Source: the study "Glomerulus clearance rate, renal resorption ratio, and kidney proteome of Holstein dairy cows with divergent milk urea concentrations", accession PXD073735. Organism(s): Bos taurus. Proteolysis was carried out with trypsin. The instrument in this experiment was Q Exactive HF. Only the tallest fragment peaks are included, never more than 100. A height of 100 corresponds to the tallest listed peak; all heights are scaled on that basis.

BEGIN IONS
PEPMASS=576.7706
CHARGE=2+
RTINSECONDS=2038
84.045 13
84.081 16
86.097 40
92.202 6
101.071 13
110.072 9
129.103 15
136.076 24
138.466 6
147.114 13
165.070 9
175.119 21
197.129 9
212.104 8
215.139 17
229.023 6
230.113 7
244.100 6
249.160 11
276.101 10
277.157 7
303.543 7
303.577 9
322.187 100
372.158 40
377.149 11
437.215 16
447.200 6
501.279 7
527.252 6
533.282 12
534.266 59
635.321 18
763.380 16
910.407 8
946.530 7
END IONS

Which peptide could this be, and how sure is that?
ELM[Oxidation]QTPN[Deamidated]FR, secure

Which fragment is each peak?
{"84.045": "imm(E-H2O)", "86.097": "imm(L/I)", "101.071": "imm(Q)", "175.119": "y1", "212.104": "internal QT-H2O", "215.139": "a2", "230.113": "internal QT", "276.101": "internal M[Oxidation]Q", "322.187": "y2", "372.158": "b3-H2O", "377.149": "internal M[Oxidation]QT", "437.215": "y3", "447.200": "y7-NH3 2+", "534.266": "y4", "635.321": "y5", "763.380": "y6", "910.407": "y7"}

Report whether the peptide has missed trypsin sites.
No, none.